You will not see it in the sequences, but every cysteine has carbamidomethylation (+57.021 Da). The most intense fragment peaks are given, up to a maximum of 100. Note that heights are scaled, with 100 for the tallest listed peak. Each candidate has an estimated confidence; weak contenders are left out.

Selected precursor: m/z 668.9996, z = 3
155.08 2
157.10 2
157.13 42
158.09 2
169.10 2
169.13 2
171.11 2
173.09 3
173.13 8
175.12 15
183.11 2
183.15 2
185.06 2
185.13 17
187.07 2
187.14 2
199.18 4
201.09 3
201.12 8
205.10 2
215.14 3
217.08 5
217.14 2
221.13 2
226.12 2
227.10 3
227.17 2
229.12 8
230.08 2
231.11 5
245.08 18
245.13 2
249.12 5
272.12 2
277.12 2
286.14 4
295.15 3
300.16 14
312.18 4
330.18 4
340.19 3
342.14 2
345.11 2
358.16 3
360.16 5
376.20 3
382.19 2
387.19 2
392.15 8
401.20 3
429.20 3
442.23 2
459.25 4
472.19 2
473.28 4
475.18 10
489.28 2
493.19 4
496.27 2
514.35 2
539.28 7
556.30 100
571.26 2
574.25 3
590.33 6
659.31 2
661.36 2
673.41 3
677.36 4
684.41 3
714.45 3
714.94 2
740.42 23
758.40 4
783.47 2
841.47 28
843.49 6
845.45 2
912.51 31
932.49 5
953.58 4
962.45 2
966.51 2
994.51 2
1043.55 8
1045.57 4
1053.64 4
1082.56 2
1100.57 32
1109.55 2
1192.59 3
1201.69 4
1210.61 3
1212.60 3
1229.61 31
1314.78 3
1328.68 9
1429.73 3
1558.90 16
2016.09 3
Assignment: ALDEFTVEGMATAIPFHR - near certain
Mods: none
Molecular formula: C90H137N23O27S
Monoisotopic mass: 2003.9775 Da
Mass error: -0.3 ppm
Precursor neutral mass: 2003.977 Da
Assigned peaks: y4 (556.30); a2 (157.13); y10 (1100.57); y8 (912.51); y11 (1229.61); y7 (841.47); y6 (740.42); DE internal (245.08); b2 (185.13); y1 (175.12); b3 (300.16); y12 (1328.68); y9 (1043.55); LD internal (229.12); TV internal (201.12); TV-CO internal (173.13); DEF internal (392.15); y4-NH3 (539.28); DE-CO internal (217.08); FT internal (249.12); FT-H2O internal (231.11); VEG internal (286.14); y3 (459.25); y2 (312.18); DEFT internal (493.19); AT internal (173.09); y2-NH3 (295.15); LDE internal (358.16); a4 (401.20); b4 (429.20); y11-NH3 (1212.60); y13 (1429.73); TV-H2O internal (183.11); EF internal (277.12); y3-NH3 (442.23); PF-CO internal (217.14); b9 (962.45); PF internal (245.13); y10-H2O (1082.56); EG internal (187.07); FT-CO internal (221.13); b6-H2O (659.31); PFH internal (382.19); TVEG internal (387.19); AT-H2O internal (155.08); y1-NH3 (158.09)

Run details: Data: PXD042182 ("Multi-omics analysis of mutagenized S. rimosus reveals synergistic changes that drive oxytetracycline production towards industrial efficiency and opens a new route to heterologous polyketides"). The sample is from Streptomyces rimosus subsp. rimosus. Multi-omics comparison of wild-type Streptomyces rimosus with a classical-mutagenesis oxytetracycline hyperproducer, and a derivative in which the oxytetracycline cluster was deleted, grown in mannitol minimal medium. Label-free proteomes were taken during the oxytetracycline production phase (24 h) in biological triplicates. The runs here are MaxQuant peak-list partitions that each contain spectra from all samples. The sample: material: cells. Protease: trypsin. Tandem mass spectra were obtained on Q Exactive HF. Processing: isotope clusters collapsed and converted to charge 1; other peaks left as measured.